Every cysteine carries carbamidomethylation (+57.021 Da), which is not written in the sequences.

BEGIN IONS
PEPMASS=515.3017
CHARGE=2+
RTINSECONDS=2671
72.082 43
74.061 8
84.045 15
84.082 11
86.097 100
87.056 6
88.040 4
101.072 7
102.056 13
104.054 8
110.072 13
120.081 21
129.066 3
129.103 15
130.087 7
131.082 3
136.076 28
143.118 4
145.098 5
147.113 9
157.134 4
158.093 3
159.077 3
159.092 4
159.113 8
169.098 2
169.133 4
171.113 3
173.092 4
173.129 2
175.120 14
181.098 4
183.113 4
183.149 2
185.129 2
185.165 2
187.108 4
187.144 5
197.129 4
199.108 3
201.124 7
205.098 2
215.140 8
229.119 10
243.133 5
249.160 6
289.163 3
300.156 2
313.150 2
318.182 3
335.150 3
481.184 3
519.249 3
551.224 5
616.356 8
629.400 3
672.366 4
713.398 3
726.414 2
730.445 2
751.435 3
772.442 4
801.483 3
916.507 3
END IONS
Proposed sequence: LDATAQALVK (99%)
Modifications: none | Elemental formula: C45H80N12O15 | Calculated mass: 1028.5866 Da | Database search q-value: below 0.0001
Assigned peaks:
147.11  y1
629.40  y6
730.45  y7
801.48  y8
916.51  y9
229.12  b2
300.16  b3
129.10  y1-H2O
130.09  y1-NH3
201.12  a2
72.08  Imm-V
74.06  Imm-T
84.05  Imm-Q-NH3
84.08  Imm-K-NH3
86.10  Imm-L/I
88.04  Imm-D
101.07  Imm-Q

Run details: Proteins were subjected to digestion with trypsin. For these spectra the fragmentation method was HCD.